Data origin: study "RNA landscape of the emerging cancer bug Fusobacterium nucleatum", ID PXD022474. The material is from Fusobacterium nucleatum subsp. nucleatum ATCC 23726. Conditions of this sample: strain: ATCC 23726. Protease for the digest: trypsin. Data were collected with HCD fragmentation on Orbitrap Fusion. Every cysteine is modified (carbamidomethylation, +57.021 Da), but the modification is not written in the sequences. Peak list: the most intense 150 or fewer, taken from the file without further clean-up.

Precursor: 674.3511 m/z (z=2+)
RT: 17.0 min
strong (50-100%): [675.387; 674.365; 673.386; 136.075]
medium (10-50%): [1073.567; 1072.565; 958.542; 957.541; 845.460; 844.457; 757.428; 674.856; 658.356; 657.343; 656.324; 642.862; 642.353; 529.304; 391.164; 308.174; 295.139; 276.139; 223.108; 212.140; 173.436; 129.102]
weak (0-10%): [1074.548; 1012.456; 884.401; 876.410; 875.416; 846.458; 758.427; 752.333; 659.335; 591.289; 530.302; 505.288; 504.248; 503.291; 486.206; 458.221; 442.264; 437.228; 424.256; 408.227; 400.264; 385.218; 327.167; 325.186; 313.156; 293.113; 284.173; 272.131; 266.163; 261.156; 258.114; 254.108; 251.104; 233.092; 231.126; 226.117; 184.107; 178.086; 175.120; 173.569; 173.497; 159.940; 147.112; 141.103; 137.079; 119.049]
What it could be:
- M(ox)KDLSVEERPK [firm, 99%]
Modifications: oxidation on M1
Chemical formula: C56H98N16O20S
Calculated mass: 1346.6864 Da
Intensity explained: 35%
Bonds covered: 8 of 10
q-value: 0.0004
Observed mass: 1346.688 Da
Matched peaks:
y_1 147.112
y_3 400.264
y_4 529.304
y_5 658.356
y_6 757.428
y_7 844.457
y_8 957.541
y_9 1072.565
b_2 276.139
b_3 391.164
b_4 504.248
b_5 591.289
y_1-H2O 129.102
b_2-CH4SO 212.140
b_3-CH4SO 327.167
precursor-CH4SO 2+ 642.353
y_6 isotope 758.427
y_7 isotope 845.460
y_7 2nd isotope 846.458
y_8 isotope 958.542
y_9 isotope 1073.567